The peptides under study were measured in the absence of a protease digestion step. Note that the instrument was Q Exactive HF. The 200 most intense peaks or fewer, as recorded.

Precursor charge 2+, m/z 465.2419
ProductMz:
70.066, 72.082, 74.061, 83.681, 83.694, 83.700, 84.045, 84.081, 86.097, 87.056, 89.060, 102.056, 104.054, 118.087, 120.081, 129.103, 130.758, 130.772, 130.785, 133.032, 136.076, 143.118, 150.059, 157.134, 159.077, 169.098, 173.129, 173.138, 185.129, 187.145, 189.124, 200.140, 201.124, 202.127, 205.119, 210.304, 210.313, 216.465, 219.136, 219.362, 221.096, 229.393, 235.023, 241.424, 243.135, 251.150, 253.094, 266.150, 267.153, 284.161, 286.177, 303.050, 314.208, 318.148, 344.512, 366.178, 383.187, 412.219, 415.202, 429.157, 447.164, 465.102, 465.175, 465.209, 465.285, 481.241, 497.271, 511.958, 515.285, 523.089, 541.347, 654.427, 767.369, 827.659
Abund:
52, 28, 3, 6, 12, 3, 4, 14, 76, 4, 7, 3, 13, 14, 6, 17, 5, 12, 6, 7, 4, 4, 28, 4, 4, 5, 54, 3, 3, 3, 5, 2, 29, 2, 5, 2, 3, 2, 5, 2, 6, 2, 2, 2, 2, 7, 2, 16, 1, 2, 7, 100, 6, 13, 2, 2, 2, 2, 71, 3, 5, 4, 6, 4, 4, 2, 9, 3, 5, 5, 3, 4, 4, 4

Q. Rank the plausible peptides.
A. SLISNPPAM [99%]

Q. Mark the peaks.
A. 70.066 immonium P; 86.097 immonium L/I; 87.056 immonium N; 104.054 immonium M; 150.059 y1; 169.098 internal-PA; 173.129 a2; 201.124 b2; 202.127 b2 iso1; 221.096 y2; 266.150 internal-PPA; 267.153 internal-PPA iso1; 314.208 b3; 318.148 y3; 412.219 internal-ISNP; 415.202 y4; 497.271 b5-H2O; 515.285 b5